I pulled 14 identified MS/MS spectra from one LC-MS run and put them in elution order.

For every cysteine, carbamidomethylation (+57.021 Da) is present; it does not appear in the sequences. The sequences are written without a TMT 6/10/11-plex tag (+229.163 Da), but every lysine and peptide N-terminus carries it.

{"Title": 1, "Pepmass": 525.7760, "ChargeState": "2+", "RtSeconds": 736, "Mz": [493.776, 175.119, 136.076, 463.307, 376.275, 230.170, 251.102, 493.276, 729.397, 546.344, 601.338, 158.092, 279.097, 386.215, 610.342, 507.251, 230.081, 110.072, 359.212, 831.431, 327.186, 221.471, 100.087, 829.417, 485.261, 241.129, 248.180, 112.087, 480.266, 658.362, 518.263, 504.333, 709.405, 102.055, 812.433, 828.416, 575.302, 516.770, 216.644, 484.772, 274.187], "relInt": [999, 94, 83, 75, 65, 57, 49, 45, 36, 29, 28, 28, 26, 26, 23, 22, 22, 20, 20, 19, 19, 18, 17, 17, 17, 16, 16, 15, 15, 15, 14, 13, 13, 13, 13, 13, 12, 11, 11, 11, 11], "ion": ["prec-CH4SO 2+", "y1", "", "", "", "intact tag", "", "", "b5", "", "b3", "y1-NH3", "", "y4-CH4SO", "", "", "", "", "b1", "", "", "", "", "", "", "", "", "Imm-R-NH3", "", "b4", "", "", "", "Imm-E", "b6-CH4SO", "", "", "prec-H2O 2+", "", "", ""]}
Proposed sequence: ELEGAM[Oxidation]R - fairly confident
Modifications: oxidation on M6 | Chemical formula: C40[13C]4H76N11[15N]O15S | Theoretical neutral mass: 1049.5378 Da | Matched intensity: 66% | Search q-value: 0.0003

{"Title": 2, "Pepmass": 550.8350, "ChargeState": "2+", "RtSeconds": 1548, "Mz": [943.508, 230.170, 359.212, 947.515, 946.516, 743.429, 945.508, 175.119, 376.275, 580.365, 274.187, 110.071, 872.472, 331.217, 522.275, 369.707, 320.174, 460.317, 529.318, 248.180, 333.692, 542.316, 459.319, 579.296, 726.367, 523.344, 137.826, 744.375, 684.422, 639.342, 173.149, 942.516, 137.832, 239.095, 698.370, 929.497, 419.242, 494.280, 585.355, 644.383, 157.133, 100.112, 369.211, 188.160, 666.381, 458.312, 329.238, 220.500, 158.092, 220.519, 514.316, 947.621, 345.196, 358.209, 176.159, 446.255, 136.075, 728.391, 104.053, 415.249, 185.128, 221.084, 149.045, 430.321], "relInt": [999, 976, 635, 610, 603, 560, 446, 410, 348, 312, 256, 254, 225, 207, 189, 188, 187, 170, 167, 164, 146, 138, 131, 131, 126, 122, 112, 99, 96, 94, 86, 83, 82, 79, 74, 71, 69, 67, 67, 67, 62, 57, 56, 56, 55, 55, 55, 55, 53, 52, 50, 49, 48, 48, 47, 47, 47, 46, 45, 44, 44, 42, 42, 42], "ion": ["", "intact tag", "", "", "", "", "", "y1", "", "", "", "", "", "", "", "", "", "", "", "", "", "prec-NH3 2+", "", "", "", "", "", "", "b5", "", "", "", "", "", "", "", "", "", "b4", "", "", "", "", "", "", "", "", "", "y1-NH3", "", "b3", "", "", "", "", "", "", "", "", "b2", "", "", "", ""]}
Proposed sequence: NAVAVLER - fairly confident
Modifications: only the fixed ones | Chemical formula: C45[13C]4H86N13[15N]O14 | Theoretical neutral mass: 1099.6552 Da | Matched intensity: 17% | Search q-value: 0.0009

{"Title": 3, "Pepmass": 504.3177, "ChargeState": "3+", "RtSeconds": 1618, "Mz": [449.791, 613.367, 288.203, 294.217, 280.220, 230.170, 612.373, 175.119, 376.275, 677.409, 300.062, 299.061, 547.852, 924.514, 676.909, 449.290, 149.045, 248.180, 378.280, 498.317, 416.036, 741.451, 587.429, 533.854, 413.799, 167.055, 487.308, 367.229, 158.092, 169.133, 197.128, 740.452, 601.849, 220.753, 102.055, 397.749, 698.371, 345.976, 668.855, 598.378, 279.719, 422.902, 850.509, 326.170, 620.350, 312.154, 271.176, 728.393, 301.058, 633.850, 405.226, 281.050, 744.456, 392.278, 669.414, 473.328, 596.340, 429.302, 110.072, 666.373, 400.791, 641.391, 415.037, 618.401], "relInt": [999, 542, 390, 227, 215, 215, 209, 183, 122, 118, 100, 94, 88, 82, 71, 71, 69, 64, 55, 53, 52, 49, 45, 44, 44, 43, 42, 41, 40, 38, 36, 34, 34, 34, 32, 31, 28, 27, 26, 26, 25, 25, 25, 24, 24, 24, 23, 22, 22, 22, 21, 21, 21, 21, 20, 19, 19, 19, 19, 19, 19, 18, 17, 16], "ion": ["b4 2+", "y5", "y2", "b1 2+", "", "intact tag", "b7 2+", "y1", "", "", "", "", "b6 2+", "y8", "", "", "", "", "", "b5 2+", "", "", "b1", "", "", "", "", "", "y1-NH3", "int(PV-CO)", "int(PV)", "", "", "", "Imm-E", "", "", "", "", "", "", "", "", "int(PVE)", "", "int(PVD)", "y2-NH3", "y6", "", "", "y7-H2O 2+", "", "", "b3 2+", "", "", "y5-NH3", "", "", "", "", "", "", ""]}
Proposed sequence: KPVDPVELR - confident
Modifications: only the fixed ones | Chemical formula: C63[13C]8H121N15[15N]2O18 | Theoretical neutral mass: 1509.9285 Da | Matched intensity: 64% | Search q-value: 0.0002

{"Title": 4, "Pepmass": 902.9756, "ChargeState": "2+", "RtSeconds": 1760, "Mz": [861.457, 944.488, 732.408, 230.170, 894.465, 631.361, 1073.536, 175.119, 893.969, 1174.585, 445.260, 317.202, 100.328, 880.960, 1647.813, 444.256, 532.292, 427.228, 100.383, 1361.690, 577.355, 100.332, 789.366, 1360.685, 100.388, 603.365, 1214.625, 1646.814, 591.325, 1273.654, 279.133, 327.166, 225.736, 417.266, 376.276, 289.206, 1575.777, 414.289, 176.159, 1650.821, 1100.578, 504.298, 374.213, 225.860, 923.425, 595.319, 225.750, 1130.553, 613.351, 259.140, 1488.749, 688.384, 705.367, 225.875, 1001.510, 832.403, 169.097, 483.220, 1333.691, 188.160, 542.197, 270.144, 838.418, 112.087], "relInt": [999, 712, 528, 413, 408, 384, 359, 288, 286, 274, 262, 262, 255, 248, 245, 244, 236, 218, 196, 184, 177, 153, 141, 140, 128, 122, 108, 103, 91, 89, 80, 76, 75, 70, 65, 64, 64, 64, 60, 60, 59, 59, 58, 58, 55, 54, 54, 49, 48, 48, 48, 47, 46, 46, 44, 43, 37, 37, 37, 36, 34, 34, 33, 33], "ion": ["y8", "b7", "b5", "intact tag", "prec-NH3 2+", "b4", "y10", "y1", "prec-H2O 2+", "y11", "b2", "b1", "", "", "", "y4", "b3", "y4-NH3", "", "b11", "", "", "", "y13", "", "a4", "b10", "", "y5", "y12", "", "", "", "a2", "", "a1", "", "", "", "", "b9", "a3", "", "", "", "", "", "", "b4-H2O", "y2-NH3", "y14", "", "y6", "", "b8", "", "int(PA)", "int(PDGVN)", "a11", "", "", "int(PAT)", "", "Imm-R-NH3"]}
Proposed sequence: SQSVTPDGVNFPATR - confident
Modifications: only the fixed ones | Chemical formula: C75[13C]4H126N21[15N]O26 | Theoretical neutral mass: 1803.9318 Da | Matched intensity: 72% | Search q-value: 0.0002

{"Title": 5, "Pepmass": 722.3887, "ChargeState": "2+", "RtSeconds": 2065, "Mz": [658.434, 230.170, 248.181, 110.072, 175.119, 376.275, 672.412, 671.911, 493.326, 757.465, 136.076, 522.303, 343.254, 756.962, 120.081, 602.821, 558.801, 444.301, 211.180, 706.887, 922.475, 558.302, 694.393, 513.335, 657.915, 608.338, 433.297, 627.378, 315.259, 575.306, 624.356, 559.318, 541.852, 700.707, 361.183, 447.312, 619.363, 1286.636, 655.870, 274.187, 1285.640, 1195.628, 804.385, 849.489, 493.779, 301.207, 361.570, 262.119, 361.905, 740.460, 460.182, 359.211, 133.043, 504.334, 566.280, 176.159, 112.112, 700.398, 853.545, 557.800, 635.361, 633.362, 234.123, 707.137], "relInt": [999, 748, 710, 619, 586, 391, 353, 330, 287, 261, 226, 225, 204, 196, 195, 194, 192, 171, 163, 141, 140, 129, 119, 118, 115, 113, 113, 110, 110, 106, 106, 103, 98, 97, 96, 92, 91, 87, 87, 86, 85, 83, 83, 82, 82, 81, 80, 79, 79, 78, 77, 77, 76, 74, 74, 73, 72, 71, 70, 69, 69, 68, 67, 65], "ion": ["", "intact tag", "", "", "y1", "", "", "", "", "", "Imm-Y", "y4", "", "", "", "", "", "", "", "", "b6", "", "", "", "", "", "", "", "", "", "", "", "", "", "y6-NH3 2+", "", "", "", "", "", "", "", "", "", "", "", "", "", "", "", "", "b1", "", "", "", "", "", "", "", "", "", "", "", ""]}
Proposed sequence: EALYTDYALR - fairly confident
Modifications: only the fixed ones | Chemical formula: C63[13C]4H103N14[15N]O20 | Theoretical neutral mass: 1442.7608 Da | Matched intensity: 19% | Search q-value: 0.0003

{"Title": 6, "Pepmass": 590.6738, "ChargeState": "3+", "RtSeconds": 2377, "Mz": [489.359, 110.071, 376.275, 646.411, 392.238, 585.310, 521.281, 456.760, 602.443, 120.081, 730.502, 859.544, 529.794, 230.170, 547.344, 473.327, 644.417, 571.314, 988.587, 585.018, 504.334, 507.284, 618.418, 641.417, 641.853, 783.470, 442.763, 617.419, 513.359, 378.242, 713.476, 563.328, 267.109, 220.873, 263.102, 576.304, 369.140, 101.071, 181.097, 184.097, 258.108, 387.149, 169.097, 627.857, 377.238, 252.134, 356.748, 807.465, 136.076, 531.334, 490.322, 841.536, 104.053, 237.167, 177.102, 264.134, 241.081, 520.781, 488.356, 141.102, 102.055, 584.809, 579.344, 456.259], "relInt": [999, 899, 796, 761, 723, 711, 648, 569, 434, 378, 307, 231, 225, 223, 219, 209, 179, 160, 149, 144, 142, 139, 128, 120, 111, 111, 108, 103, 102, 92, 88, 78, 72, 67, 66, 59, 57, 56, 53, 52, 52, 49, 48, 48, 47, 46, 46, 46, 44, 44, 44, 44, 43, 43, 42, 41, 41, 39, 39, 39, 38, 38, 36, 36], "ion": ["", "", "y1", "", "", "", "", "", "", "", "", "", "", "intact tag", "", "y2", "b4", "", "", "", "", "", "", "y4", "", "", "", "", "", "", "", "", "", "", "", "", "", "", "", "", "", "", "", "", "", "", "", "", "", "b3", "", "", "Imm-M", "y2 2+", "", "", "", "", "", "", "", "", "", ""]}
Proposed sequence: VTTLPPCMPAPK - fairly confident
Modifications: only the fixed ones | Chemical formula: C74[13C]8H138N16[15N]2O20S2 | Theoretical neutral mass: 1768.9985 Da | Matched intensity: 14% | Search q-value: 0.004

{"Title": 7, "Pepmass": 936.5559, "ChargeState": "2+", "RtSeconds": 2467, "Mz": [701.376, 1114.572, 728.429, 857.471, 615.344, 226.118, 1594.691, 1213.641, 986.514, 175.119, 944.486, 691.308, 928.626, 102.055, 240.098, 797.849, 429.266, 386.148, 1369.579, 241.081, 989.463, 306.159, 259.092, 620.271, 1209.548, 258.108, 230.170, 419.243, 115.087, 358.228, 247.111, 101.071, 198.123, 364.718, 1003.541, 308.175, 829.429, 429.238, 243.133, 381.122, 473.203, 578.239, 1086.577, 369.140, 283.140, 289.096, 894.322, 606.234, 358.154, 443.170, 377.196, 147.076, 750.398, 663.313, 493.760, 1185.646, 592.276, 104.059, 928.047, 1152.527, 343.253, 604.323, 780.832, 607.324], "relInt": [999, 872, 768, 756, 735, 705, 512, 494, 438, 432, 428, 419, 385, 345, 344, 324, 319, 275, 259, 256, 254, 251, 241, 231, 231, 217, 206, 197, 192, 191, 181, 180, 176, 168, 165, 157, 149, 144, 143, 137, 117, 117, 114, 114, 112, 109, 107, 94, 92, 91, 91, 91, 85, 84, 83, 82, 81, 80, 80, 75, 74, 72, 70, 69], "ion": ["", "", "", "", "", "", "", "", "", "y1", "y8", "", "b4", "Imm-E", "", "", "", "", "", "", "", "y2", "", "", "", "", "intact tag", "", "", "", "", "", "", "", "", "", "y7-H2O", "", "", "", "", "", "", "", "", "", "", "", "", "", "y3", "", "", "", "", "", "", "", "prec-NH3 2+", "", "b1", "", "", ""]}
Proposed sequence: LIKDPVEIEAMR - fairly confident
Modifications: only the fixed ones | Chemical formula: C78[13C]8H148N18[15N]2O23S | Theoretical neutral mass: 1871.0956 Da | Matched intensity: 15% | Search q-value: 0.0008
Likely also present: QAWLEEQVPQCGYCQPGQIMR (3+), giving y3 419.243, b2 429.266, y5 604.323, b3 615.344, y6 701.376, b4 728.429, b5 857.471, b6 986.514, y8 989.463, b7 1114.572, y9 1152.527, y10 1209.548, b8 1213.641, y11 1369.579, y13 1594.691

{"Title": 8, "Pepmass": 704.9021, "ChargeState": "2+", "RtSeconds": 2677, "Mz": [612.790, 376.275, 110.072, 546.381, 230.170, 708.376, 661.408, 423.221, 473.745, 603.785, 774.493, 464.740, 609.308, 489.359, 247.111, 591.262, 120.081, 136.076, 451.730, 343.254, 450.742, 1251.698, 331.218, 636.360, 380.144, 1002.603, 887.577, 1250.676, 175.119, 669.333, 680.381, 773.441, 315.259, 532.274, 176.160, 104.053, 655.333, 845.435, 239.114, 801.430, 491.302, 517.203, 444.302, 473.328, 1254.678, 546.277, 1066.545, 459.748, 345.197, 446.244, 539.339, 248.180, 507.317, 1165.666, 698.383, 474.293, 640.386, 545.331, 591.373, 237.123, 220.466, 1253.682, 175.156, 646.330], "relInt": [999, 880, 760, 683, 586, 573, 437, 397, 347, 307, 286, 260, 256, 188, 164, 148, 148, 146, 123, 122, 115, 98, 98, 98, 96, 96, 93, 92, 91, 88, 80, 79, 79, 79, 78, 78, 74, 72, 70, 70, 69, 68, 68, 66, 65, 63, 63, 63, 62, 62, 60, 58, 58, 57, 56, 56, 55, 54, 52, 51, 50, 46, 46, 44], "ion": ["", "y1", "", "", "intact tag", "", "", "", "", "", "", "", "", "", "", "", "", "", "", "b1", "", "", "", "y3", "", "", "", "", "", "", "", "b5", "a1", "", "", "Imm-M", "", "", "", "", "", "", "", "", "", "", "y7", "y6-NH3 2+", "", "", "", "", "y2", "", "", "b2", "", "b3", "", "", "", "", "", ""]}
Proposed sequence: LMALDEMK - fairly confident
Modifications: only the fixed ones | Chemical formula: C56[13C]8H111N11[15N]2O17S2 | Theoretical neutral mass: 1407.7871 Da | Matched intensity: 20% | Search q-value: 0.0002

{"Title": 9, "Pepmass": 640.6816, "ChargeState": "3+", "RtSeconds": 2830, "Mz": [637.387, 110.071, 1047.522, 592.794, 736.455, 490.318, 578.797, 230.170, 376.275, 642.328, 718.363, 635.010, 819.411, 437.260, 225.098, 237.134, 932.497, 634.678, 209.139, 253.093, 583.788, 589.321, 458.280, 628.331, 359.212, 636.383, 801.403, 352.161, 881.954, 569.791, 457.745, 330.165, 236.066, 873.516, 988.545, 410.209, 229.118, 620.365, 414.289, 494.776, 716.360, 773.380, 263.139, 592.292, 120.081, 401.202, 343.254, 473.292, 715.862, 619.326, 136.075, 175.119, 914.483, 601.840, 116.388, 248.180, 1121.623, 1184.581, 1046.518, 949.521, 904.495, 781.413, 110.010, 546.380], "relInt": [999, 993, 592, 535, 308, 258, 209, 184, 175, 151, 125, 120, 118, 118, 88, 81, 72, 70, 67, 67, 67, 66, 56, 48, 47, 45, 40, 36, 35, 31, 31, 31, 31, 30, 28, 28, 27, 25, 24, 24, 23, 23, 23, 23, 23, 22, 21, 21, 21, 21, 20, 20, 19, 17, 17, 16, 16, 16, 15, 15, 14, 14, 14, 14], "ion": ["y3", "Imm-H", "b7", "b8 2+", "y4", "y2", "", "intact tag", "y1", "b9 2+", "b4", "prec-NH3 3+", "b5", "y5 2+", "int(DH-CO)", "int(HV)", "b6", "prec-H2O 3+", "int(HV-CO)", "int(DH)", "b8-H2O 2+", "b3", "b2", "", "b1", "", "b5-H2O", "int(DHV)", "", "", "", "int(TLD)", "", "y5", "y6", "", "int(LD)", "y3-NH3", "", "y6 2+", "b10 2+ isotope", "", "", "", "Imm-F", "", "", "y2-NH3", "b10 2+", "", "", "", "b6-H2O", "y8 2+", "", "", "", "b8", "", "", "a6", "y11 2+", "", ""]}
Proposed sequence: EVMETLDHVFNK - confident
Modifications: only the fixed ones | Chemical formula: C80[13C]8H140N18[15N]2O25S | Theoretical neutral mass: 1919.0228 Da | Matched intensity: 88% | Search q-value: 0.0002

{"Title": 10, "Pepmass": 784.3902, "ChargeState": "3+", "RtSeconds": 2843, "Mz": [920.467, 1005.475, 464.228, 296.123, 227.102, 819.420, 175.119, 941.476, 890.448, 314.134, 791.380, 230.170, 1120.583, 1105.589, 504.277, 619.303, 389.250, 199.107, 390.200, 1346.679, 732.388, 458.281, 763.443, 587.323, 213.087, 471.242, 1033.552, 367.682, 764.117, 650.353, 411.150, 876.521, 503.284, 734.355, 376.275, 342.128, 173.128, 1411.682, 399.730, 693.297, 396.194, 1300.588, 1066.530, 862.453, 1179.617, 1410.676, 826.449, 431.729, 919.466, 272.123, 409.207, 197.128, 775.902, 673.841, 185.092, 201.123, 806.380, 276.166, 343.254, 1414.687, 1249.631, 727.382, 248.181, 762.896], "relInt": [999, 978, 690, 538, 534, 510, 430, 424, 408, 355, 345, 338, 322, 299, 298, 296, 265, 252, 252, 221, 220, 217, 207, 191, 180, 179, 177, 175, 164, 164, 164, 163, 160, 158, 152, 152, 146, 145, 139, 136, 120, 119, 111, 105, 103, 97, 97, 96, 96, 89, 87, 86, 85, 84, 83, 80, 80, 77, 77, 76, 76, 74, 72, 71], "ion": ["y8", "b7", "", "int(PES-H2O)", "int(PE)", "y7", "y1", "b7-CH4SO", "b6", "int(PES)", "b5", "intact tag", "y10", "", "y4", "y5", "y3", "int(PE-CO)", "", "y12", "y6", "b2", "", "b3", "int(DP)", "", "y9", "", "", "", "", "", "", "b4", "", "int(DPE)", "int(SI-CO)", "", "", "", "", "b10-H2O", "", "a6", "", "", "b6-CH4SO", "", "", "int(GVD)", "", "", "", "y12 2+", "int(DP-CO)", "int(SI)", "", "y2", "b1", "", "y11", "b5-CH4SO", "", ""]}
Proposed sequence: LDEM[Oxidation]GVDPESITSLDDLTR - confident
Modifications: oxidation on M4 | Chemical formula: C95[13C]4H164N23[15N]O39S | Theoretical neutral mass: 2350.1413 Da | Matched intensity: 69% | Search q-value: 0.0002

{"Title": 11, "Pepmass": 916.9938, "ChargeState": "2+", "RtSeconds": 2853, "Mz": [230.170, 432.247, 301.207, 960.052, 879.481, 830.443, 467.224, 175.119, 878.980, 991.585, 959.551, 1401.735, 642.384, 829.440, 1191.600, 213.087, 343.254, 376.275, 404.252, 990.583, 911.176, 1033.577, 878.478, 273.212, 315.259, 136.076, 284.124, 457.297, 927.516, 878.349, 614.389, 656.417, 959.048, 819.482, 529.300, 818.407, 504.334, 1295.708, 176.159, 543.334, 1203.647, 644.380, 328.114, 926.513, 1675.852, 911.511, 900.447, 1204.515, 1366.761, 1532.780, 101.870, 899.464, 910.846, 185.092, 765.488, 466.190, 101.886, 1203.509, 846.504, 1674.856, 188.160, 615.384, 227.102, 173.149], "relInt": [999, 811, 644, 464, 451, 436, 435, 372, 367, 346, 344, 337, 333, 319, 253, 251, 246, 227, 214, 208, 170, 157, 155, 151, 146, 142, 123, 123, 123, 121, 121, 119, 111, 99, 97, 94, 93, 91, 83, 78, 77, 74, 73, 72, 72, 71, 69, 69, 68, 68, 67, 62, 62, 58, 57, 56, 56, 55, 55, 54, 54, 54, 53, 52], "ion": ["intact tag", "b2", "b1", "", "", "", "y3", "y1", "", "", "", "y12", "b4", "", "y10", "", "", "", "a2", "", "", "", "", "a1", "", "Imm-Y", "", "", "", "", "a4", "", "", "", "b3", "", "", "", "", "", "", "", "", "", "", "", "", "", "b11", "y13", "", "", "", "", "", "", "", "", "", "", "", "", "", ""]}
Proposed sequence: AMPIPASQILDYER - fairly confident
Modifications: only the fixed ones | Chemical formula: C79[13C]4H134N19[15N]O24S | Theoretical neutral mass: 1831.9705 Da | Matched intensity: 42% | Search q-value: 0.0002
Likely also present: EAILYVDPDAAASPDIPEADMCR (3+), giving y3 466.190, b3 543.334, b4 656.417, b5 819.482, y7 878.349, b7 1033.577, y10 1203.509

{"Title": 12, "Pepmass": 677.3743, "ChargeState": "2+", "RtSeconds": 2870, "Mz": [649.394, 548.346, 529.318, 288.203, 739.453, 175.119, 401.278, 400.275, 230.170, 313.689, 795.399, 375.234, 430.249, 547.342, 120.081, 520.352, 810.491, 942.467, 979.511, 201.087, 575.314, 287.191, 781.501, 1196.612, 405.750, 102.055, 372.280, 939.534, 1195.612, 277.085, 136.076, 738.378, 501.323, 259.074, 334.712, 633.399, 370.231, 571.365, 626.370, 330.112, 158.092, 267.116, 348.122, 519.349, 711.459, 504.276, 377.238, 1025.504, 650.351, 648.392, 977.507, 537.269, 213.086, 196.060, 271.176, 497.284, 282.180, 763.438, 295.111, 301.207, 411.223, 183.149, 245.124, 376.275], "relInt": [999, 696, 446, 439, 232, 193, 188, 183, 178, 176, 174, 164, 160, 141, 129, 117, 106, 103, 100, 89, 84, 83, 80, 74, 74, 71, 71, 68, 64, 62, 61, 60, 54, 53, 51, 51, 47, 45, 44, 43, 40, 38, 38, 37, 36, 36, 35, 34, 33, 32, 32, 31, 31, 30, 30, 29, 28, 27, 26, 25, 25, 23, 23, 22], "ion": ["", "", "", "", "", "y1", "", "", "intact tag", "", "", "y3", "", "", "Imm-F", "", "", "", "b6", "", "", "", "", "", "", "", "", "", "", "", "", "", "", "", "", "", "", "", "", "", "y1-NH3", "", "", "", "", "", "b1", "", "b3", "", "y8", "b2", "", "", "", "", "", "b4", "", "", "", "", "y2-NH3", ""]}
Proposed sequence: FCIITDLSR - fairly confident
Modifications: only the fixed ones | Chemical formula: C57[13C]4H101N14[15N]O17S | Theoretical neutral mass: 1352.7325 Da | Matched intensity: 14% | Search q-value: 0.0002

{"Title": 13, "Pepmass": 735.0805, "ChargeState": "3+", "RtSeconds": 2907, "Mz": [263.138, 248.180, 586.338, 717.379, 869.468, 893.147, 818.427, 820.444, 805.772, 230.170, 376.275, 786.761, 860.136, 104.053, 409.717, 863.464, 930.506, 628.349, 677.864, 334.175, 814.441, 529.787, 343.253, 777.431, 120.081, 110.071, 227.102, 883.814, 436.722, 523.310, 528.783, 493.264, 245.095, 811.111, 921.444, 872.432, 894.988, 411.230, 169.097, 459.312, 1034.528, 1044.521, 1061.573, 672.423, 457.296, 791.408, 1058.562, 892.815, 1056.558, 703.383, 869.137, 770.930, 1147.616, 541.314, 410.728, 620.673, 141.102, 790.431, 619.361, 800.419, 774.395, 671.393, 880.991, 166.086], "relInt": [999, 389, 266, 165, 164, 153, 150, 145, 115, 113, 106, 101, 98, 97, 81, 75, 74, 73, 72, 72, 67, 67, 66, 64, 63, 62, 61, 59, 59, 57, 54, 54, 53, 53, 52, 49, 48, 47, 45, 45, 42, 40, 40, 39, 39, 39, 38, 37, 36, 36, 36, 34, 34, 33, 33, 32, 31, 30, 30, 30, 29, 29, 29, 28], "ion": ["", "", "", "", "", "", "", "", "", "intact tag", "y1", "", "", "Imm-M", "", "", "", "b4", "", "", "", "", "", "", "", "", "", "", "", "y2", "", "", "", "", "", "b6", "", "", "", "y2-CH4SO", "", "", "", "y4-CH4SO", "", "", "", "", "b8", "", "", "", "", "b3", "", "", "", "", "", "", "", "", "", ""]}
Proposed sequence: DPVSPM[Oxidation]LAINALNVM[Oxidation]K - fairly confident
Modifications: oxidation on M6 and oxidation on M15 | Chemical formula: C91[13C]8H169N21[15N]2O28S2 | Theoretical neutral mass: 2202.2158 Da | Matched intensity: 12% | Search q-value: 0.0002

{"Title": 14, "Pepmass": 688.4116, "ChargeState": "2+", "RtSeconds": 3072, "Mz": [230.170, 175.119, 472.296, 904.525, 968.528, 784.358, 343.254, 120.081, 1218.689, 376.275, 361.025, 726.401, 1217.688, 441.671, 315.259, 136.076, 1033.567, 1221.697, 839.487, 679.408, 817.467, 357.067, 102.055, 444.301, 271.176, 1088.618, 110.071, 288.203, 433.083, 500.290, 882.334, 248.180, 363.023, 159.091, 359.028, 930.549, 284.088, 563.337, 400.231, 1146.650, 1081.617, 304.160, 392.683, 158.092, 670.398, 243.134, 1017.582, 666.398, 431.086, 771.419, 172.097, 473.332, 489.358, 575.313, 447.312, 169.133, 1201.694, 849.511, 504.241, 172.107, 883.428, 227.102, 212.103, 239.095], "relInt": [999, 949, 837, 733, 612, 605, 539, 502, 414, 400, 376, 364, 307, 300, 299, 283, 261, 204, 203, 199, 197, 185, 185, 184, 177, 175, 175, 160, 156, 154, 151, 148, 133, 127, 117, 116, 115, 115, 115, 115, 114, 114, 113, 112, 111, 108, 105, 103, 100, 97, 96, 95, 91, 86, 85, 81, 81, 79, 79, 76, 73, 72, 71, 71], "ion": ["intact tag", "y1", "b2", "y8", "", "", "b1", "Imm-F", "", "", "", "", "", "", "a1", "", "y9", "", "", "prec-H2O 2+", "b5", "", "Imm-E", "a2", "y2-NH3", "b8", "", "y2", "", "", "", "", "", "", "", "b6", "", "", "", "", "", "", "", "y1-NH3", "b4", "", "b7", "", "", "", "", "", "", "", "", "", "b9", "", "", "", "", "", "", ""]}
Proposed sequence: LEPTFLSALR - confident
Modifications: only the fixed ones | Chemical formula: C61[13C]4H107N14[15N]O17 | Theoretical neutral mass: 1374.8074 Da | Matched intensity: 47% | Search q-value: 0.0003

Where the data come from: Sampled organism(s): Oceanidesulfovibrio marinus. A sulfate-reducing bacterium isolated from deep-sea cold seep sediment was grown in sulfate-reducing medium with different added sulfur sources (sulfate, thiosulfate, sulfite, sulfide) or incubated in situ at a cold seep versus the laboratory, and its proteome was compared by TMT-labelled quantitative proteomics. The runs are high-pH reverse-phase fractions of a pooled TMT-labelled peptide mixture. Sample details: run type: fraction series; strain: CS1; material: cells. The peptides come from proteins digested with trypsin. For these measurements the instrument was Q Exactive Plus and fragmentation was done by HCD.